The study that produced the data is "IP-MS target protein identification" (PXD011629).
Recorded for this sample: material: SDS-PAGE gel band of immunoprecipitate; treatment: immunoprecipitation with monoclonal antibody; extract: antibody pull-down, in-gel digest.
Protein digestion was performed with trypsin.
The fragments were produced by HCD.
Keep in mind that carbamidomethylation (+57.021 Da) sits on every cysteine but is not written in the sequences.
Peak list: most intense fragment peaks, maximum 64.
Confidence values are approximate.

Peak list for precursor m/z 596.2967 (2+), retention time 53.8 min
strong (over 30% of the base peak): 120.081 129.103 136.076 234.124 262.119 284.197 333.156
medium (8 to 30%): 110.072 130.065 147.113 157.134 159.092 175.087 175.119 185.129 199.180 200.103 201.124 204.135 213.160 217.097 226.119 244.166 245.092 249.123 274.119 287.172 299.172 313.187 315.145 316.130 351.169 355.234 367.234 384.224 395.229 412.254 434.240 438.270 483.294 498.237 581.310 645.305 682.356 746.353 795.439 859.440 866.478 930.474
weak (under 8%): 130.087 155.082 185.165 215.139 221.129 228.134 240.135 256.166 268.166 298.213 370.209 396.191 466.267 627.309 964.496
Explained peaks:
120.081	immonium F
129.103	y1-18
130.087	y1-17
147.113	y1
157.134	int AI-28
185.129	int AI
204.135	y2
215.139	int IT
221.129	int TF-28
234.124	a2
245.092	b2-17
249.123	int TF
262.119	b2
287.172	y3-64
315.145	b3-18
316.130	b3-17
333.156	b3
351.169	y3
396.191	int TFF
434.240	y4-64
498.237	y4
581.310	y5-64
645.305	y5
682.356	y6-64
746.353	y6
795.439	y7-64
859.440	y7
866.478	y8-64
930.474	y8
Best hit: NFAITFFM[+15.9949]GK
ID confidence: 99%
Calculated mass: 1190.5794 Da
Error: -0.5 ppm
Backbone bonds with an ion: 8 of 9
Protein match: Cytochrome c oxidase assembly factor 8 (COA8, Q96IL0)
Taxon: Homo sapiens
Measured neutral mass: 1190.579 Da
Order not fixed by the main ion series: N1-F2